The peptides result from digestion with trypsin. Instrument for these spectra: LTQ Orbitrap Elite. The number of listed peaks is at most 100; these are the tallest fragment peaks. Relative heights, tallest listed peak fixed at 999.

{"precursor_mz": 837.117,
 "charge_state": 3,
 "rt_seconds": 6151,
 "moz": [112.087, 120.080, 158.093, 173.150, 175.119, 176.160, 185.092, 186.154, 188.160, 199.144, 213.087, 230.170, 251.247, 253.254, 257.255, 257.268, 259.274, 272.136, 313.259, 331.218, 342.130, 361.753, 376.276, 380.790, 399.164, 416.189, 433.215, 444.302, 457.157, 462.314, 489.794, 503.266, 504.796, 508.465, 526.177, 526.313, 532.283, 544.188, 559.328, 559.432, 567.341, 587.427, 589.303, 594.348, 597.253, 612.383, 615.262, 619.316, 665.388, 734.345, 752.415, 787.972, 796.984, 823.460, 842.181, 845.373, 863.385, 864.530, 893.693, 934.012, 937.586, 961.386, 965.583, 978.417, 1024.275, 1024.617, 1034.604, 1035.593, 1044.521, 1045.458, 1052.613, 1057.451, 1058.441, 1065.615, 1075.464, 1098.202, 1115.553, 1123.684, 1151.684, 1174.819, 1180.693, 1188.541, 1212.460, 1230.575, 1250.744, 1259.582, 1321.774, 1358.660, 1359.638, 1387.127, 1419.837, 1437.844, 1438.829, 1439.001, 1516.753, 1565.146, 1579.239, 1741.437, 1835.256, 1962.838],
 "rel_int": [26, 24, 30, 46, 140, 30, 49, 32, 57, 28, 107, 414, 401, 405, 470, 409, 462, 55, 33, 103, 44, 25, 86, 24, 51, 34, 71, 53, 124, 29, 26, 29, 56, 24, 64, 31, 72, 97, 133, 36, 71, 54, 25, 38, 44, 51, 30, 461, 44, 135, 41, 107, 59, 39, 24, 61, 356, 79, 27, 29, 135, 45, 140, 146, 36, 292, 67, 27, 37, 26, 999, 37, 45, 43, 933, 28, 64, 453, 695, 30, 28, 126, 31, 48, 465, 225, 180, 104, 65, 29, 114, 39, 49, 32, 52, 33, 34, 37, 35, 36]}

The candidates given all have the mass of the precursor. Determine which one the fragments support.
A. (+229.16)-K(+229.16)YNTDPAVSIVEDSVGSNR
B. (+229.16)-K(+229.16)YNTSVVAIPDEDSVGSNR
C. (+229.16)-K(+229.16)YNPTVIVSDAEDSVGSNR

Candidate B.

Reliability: 99%
Peak identities:
175.119  y1+
433.215  y4+
532.283  y5+
619.316  y6+
734.345  y7+
863.385  y8+
978.417  y9+
1075.464  y10+
1188.541  y11+
1259.582  y12+
1358.660  y13+
587.427  b1+
864.530  b3+
965.583  b4+
1052.613  b5+
1151.684  b6+
1250.744  b7+
1321.774  b8+
158.093  y1-NH3+
272.136  y2-NH3+
416.189  y4-NH3+
845.373  y8-H2O+
961.386  y9-NH3+
1057.451  y10-H2O+
1058.441  y10-NH3+
1034.604  b5-H2O+
1035.593  b5-NH3+
567.341  b6-H2O++
559.432  a1+
937.586  a4+
1024.617  a5+
1123.684  a6+
185.092  internal PD-CO
199.144  internal VV
213.087  internal PD
342.130  internal PDE
457.157  internal PDED
544.188  internal PDEDS
112.087  immonium R-NH3
230.170  tag ion